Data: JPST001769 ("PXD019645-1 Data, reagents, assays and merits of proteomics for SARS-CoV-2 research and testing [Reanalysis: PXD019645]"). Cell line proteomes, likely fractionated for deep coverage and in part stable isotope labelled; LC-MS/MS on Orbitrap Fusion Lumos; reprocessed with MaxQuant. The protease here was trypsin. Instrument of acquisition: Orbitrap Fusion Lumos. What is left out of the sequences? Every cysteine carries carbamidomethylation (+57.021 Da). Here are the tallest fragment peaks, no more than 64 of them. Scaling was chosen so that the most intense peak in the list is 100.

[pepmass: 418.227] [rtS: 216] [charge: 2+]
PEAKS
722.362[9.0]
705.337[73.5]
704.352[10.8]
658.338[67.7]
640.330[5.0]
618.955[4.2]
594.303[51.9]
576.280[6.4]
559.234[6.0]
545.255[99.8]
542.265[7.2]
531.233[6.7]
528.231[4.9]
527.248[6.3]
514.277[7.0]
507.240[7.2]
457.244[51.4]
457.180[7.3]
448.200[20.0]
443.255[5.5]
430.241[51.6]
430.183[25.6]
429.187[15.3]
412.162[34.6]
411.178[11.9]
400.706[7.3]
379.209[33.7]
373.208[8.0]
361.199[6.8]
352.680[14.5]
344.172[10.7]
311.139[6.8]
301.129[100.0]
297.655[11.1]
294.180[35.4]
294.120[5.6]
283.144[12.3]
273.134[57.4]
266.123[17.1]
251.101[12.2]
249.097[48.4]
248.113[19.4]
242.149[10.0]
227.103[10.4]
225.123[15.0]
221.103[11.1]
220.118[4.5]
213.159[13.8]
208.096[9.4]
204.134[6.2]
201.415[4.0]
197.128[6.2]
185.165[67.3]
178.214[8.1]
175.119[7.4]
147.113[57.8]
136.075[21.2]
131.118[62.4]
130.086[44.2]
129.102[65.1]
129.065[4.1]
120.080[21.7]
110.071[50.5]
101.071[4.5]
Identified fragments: 101.071 a2; 110.071 H immonium; 120.080 F immonium; 129.065 b2; 129.102 y1-H2O; 130.086 y1-NH3; 136.075 Y immonium; 147.113 y1; 242.149 b3; 294.180 y2; 297.655 y4++; 361.199 b4-H2O; 379.209 b4; 448.200 internal HYF; 457.244 y3; 514.277 a5; 542.265 b5; 594.303 y4
Top candidate: AGLHYFK
Probability: 95%
Molecular formula: C41H58N10O9
Observed mass: 834.439 Da
Order not fixed by the main ion series: A1-G2